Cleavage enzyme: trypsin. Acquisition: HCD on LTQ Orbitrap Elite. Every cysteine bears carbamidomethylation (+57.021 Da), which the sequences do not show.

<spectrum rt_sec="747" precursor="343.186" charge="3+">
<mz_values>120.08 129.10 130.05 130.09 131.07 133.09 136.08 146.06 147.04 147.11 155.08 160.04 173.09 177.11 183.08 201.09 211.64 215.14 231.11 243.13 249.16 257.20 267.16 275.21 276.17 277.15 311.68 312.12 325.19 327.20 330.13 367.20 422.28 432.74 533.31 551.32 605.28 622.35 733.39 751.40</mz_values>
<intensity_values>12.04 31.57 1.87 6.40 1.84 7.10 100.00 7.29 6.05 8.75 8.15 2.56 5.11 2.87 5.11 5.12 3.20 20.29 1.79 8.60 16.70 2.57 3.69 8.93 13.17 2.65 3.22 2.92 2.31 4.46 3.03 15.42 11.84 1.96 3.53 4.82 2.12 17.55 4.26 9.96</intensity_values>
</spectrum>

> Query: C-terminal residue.
Residue: lysine (K).

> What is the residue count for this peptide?
8 residues long.

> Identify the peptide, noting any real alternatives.
YLEAEFKK (very strong)

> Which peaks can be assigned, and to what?
mz,ion
147.11,y1 +K
275.21,y2 +K
422.28,y3 +F
211.64,y3++
551.32,y4 +E
622.35,y5 +A
311.68,y5++
751.40,y6 +E
432.74,y7++ +L
277.15,b2 +YL
129.10,y1-H2O
130.09,y1-NH3
257.20,y2-H2O
533.31,y4-H2O
267.16,y4-H2O++
733.39,y6-H2O
367.20,y6-H2O++
249.16,a2
173.09,int EA-CO
183.08,int EA-H2O
201.09,int EA
215.14,int LE-CO
243.13,int LE
276.17,int FK
312.12,int EAE-H2O
330.13,int EAE
120.08,Imm-F
136.08,Imm-Y